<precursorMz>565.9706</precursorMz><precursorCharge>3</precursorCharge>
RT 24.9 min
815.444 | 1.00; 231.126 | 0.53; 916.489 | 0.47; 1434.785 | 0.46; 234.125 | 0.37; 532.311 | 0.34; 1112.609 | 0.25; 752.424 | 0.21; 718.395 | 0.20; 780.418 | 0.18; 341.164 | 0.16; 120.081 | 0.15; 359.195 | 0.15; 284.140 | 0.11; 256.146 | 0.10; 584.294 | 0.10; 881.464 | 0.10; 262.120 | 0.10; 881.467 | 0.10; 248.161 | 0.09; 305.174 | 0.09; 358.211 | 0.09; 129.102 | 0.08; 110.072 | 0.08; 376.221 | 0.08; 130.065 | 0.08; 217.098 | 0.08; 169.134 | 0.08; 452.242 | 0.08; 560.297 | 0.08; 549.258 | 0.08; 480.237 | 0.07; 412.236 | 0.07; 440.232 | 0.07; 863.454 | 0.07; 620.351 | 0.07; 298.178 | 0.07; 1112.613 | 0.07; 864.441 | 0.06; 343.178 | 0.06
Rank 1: NFGKHPVTPWGVQTK
Conf.: very strong
Calculated mass: 1694.8893 Da
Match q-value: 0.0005
From protein: Large ribosomal subunit protein uL2 (rplB, P60424)
Residues: 239-253
Organism: Escherichia coli
Observed mass: 1694.890 Da
Order not fixed by the main ion series: N1-F2, G3-H5, P6-V7, G11-V12, T14-K15
Interpreted peaks:
110.072 imm H
120.081 imm F
129.102 y1-H2O+
234.125 a2+
248.161 y2+
262.120 b2+
284.140 b5-NH3++
298.178 PVT internal
341.164 PWG internal
343.178 WGV internal
358.211 y3-H2O+
359.195 y3-NH3+
376.221 y3+
440.232 PWGV internal
532.311 y5+
560.297 p-NH3+++
584.294 b5+
718.395 y6+
752.424 a7+
780.418 b7+
815.444 y7+
863.454 b8-H2O+
864.441 b8-NH3+
881.464 b8+
916.489 y8+
1112.609 y10+
1434.785 y13+

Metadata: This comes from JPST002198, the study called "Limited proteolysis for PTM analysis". The protein sample was treated with trypsin for digestion. The instrument used was TripleTOF 5600.